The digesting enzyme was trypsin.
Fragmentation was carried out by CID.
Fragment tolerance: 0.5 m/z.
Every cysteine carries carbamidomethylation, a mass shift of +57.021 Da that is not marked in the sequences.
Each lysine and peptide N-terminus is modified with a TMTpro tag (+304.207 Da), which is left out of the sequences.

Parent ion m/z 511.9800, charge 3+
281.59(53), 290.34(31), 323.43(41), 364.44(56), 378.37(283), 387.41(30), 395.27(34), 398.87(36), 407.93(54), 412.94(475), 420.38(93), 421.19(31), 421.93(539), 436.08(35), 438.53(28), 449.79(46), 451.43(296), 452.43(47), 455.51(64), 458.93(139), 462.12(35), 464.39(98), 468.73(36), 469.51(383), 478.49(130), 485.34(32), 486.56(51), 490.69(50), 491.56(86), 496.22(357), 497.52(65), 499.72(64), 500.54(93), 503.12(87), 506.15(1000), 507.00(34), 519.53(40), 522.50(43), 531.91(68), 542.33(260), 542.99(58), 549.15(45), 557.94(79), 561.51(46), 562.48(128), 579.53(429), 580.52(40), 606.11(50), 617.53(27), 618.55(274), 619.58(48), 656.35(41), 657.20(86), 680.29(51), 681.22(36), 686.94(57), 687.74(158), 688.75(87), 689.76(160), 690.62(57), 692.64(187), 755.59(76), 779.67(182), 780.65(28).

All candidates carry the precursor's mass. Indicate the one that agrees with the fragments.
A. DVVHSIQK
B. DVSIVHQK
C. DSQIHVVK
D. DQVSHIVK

Chosen: A (DVVHSIQK). Matched b and y ions per candidate: 15 for A, 11 for B, 5 for C and 5 for D.

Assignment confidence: secure
Labelled peaks: 378.37 b4++, 412.94 b5-H2O++, 420.38 b1, 421.19 b1 isotope, 421.93 b5++, 451.43 y1, 452.43 y1 isotope, 458.93 y5++, 469.51 b6-H2O++, 478.49 b6++, 506.15 prec-H2O+++, 519.53 b2, 542.33 b7++, 557.94 y7++, 561.51 y2-H2O, 562.48 y2-NH3, 579.53 y2, 580.52 y2 isotope, 618.55 b3, 619.58 b3 isotope, 692.64 y3, 755.59 b4, 779.67 y4, 780.65 y4 isotope